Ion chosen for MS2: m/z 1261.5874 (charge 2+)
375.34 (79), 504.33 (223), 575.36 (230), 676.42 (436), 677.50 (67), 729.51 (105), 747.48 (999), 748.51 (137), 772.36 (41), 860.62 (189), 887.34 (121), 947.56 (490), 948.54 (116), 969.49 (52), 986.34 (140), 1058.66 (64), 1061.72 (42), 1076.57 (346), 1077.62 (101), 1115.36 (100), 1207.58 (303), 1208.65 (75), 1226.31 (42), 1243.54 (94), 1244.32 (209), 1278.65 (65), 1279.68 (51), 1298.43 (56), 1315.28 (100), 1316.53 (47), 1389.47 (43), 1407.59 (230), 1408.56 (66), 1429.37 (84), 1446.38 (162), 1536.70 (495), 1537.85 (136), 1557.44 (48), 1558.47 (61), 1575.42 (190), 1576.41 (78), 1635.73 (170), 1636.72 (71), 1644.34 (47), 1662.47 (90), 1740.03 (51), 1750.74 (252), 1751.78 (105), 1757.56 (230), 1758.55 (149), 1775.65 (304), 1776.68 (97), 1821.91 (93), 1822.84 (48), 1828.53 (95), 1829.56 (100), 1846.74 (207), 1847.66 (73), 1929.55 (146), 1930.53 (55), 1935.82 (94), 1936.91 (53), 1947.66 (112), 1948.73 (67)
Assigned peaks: 375.34 = y3, 504.33 = y4, 575.36 = y5, 676.42 = y6, 747.48 = y7, 860.62 = y8, 947.56 = y9, 1076.57 = y10, 1207.58 = y11, 1278.65 = y12, 1407.59 = y13, 1536.70 = y14, 1635.73 = y15, 1750.74 = y16, 1821.91 = y17, 1935.82 = y18, 1061.72 = y20^2+, 772.36 = b8, 887.34 = b9, 986.34 = b10, 1115.36 = b11, 1244.32 = b12, 1446.38 = b14, 1575.42 = b15, 1662.47 = b16, 1775.65 = b17, 1846.74 = b18, 1947.66 = b19, 1058.66 = y10-H2O, 1389.47 = y13-H2O, 969.49 = b10-NH3, 1226.31 = b12-H2O, 1298.43 = b13-NH3, 1557.44 = b15-H2O, 1558.47 = b15-NH3, 1757.56 = b17-H2O, 677.50 = y6 iso1, 748.51 = y7 iso1, 948.54 = y9 iso1, 1077.62 = y10 iso1, 1208.65 = y11 iso1, 1279.68 = y12 iso1, 1408.56 = y13 iso1, 1537.85 = y14 iso1, 1576.41 = b15 iso1, 1636.72 = y15 iso1, 1751.78 = y16 iso1, 1758.55 = b17-H2O iso1, 1776.68 = b17 iso1, 1822.84 = y17 iso1, 1847.66 = b18 iso1, 1936.91 = y18 iso1, 1948.73 = b19 iso1
Best hit: VADDVSNADVEEAMESIATAESIR (0.99)
Mods: none; Formula: C102H168N28O44S; Mass error: +4.5 ppm; Intensity explained: 90%; Measured neutral mass: 2521.160 Da

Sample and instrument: The study covers Bathymodiolus thermophilus and Bathymodiolus azoricus. Experimental condition: material: gill tissue. Enzyme used for proteolysis: trypsin. Fragments were measured at unit resolution, so match them within 0.5 m/z.